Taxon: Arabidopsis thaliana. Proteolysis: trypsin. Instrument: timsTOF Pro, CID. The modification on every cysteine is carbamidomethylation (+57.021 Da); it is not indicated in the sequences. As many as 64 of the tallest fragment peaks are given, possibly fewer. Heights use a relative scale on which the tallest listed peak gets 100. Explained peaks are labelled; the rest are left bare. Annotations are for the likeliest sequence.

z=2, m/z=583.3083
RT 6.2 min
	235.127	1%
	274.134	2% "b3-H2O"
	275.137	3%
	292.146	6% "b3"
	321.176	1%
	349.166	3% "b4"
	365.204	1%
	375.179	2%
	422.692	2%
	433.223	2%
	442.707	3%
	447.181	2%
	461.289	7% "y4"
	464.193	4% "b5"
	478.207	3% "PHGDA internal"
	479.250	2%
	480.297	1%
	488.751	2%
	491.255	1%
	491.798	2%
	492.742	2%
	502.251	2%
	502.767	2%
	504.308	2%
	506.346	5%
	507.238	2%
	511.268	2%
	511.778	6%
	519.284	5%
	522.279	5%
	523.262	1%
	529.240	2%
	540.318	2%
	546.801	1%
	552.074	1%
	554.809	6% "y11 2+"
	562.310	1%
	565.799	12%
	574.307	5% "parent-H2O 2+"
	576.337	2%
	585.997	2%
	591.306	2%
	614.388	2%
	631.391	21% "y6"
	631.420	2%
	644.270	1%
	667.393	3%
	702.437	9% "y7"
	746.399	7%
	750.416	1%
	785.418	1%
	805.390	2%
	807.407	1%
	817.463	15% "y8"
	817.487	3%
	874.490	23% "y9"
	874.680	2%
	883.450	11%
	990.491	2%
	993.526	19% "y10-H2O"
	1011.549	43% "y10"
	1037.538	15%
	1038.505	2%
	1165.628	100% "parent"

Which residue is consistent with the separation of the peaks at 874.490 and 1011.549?
Difference 137.059, in line with histidine (H) (residue mass 137.059).

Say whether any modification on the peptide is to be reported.
No.

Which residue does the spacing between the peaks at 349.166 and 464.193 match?
Taking the difference yields 115.027, in agreement with aspartate (D), residue mass 115.027.

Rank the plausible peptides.
GPHGDAGLTGRK (0.99)

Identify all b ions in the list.
b3, b4 and b5.